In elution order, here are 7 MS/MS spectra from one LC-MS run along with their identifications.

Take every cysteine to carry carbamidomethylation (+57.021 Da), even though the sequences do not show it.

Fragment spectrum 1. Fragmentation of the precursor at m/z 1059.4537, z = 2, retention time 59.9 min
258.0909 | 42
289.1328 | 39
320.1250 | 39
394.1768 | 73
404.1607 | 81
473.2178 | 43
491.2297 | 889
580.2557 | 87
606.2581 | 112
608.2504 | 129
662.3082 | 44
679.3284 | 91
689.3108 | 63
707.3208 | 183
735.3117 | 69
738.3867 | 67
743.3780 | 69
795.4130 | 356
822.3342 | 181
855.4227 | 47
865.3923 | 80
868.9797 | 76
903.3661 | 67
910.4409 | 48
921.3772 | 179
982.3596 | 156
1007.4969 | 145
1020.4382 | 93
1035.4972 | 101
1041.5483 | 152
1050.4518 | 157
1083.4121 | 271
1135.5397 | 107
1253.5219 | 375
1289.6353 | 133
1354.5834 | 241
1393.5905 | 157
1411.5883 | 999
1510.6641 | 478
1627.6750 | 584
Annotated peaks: y(3) +CSK (394.1768), y(4) +P (491.2297), y(5) +D (606.2581), y(7) +SE (822.3342), y(8) +C (982.3596), y(9) +T (1083.4121), y(11) +GL (1253.5219), y(13) +GT (1411.5883), y(14) +V (1510.6641), b(2) +CK (289.1328), b(3) +D (404.1607), b(5) +GF (608.2504), b(6) +V (707.3208), b(8) +GT (865.3923), b(10) +GL (1035.4972), b(15) (1627.6750), y(4)-H2O (473.2178), y(13)-H2O (1393.5905), b(6)-H2O (689.3108), a(5) (580.2557), a(6) (679.3284), a(10) (1007.4969), prec-H2O^2 (1050.4518), PC internal (258.0909), DGF internal (320.1250)
Sequence: CKDGFVGTGLTCSEDPCSK
Certainty: very high, 99%

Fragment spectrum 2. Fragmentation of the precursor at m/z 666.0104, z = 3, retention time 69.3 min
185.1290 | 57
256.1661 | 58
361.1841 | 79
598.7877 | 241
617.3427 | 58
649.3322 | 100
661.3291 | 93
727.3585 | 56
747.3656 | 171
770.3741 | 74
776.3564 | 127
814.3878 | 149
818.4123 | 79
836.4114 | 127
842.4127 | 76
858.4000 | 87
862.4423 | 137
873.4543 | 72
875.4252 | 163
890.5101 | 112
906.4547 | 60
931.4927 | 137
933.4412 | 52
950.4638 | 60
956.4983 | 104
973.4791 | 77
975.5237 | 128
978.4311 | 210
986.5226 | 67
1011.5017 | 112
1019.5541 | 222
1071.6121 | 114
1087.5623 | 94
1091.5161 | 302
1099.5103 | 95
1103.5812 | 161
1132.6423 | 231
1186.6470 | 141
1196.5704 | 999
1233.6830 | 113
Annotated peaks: y(3) +GER (361.1841), y(7) (747.3656), y(8) +Q (875.4252), y(10) +SH (1099.5103), y(11) +P (1196.5704), y(11)^2 (598.7877), y(14)^2 +SGL (727.3585), y(16)^2 +SS (814.3878), y(18)^2 +AL (906.4547), b(2) +LA (185.1290), b(3) +A (256.1661), y(8)-NH3 (858.4000), b(12)-H2O (1103.5812)
Sequence: LAALSSSGLPSHQSLADGER
Certainty: high, 90%

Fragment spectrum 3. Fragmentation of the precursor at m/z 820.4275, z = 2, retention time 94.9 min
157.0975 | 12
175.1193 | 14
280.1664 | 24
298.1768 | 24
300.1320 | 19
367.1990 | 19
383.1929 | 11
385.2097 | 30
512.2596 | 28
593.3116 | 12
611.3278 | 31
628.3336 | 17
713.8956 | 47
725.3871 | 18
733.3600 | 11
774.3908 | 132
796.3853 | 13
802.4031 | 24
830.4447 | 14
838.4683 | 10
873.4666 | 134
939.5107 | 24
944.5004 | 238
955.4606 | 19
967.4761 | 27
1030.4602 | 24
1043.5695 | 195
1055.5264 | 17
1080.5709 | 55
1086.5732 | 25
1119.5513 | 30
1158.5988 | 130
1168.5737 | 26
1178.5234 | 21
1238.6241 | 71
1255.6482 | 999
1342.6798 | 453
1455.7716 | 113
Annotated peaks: y(1) +R (175.1193), y(4) +HAE (512.2596), y(5) +V (611.3278), y(6) +Y (774.3908), y(7) +V (873.4666), y(8) +A (944.5004), y(9) +V (1043.5695), y(10) +D (1158.5988), y(11) +P (1255.6482), y(11)^2 (628.3336), y(12) +S (1342.6798), y(13) +I (1455.7716), b(3) +SPI (298.1768), b(4) +S (385.2097), y(5)-H2O (593.3116), y(11)-NH3 (1238.6241), b(3)-H2O (280.1664), b(4)-H2O (367.1990), a(2) (157.0975), PDVA internal (383.1929)
Sequence: SPISPDVAVYVHAER
Certainty: very high, 99%

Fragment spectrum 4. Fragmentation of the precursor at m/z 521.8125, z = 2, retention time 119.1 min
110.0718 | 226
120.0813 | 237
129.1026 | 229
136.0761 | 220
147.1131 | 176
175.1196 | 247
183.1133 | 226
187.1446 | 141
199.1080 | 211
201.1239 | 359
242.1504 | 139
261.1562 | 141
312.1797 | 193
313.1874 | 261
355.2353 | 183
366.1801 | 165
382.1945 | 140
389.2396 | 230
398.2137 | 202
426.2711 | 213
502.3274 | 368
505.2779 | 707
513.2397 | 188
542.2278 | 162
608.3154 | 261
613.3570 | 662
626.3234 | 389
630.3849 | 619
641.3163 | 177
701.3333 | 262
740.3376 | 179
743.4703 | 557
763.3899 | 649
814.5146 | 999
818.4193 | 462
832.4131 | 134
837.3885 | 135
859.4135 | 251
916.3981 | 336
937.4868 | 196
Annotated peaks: y(1) +K (147.1131), y(3) +LE (389.2396), y(4) +L (502.3274), y(5) +Q (630.3849), y(6) +L (743.4703), y(7) +A (814.5146), y(1)-H2O (129.1026), y(5)-NH3 (613.3570), a(2) (201.1239), ALQ internal (313.1874), LQL internal (355.2353), ALQL internal (426.2711)
Sequence: EVALQLLEK
Certainty: very high, 99%

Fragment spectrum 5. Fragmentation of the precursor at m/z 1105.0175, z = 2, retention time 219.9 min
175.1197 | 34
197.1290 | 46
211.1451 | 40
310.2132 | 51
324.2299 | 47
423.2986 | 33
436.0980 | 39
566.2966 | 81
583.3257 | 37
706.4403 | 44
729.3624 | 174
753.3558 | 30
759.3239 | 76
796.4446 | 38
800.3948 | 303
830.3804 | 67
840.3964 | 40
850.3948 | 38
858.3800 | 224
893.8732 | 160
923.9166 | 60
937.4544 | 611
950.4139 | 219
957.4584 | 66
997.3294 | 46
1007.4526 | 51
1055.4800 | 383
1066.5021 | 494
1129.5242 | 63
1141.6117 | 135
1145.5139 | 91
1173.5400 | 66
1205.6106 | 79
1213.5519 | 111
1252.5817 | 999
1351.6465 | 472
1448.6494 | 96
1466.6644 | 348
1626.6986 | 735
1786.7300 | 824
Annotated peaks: y(1) +R (175.1197), y(4) +YLD (566.2966), y(5) +Y (729.3624), y(6) +A (800.3948), y(7) +H (937.4544), y(8) +E (1066.5021), y(9) +W (1252.5817), y(10) +V (1351.6465), y(11) +D (1466.6644), y(12) +C (1626.6986), y(13) +C (1786.7300), y(13)^2 (893.8732), y(14)^2 +L (950.4139), y(16)^2 +PL (1055.4800), b(2) +VP (197.1290), b(3) +L (310.2132), b(4) +L (423.2986), b(5) +C (583.3257), b(7) +CD (858.3800), b(8) +V (957.4584), y(11)-H2O (1448.6494), PL internal (211.1451), PLL internal (324.2299), CCD internal (436.0980), PLLCCD internal (759.3239)
Sequence: VPLLCCDVWEHAYYLDR
Certainty: very high, 99%

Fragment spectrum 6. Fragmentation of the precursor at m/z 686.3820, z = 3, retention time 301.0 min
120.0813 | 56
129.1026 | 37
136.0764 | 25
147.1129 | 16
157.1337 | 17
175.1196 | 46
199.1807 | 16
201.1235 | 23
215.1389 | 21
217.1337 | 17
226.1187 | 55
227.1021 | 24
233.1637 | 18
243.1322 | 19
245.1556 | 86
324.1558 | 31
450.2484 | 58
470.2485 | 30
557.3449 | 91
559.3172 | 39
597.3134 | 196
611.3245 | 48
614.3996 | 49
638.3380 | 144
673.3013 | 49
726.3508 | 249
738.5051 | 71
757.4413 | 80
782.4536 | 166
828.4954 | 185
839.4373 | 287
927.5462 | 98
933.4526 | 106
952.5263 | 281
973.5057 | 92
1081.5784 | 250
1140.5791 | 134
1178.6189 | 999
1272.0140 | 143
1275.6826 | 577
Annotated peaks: y(1) +R (175.1196), y(3) +FQ (450.2484), y(4) +F (597.3134), y(5) +E (726.3508), y(6) +L (839.4373), y(7) +L (952.5263), y(8) +E (1081.5784), y(9) +P (1178.6189), y(10) +P (1275.6826), y(10)^2 (638.3380), b(5) (557.3449), b(7) +PQ (782.4536), a(2) (157.1337), EL-CO internal (215.1389), PQ internal (226.1187), PE internal (227.1021), EL internal (243.1322), PPE internal (324.1558), F immonium (120.0813)
Sequence: ALKPFPQPPELLEFFQR
Certainty: very high, 99%

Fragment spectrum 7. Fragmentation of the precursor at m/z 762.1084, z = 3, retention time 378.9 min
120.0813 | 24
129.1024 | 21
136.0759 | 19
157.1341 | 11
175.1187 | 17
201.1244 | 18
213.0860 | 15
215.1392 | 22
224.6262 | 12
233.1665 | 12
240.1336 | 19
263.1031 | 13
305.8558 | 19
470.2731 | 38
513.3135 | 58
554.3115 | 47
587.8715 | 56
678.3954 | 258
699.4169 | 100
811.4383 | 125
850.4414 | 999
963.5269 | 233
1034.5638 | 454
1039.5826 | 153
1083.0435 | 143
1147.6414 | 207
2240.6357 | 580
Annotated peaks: y(1) +R (175.1187), y(5) (678.3954), y(7) +GD (850.4414), y(8) +L (963.5269), y(9) +A (1034.5638), y(10) +L (1147.6414), b(7) (811.4383), b(8)^2 +K (470.2731), a(2) (215.1392), Y immonium (136.0759)
Sequence: ELAQQIQKVVLALGDYLQVR
Certainty: high, 90%

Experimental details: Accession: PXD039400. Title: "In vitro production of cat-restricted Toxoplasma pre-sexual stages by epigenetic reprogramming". The study's record names Homo sapiens and Toxoplasma gondii RH. Conditions of this sample: strain: RH AP2XII-1 mAID / AP2XI-2 mAID; material: infected human foreskin fibroblast cells; genotype: AP2XII-1 and AP2XI-2 conditional double knockdown (auxin-inducible degron); treatment: indole-3-acetic acid (AP2 depletion); time: 48 h; medium: DMEM with 10% fetal bovine serum. Peptides were produced with trypsin as the protease. Recorded on Q Exactive HF.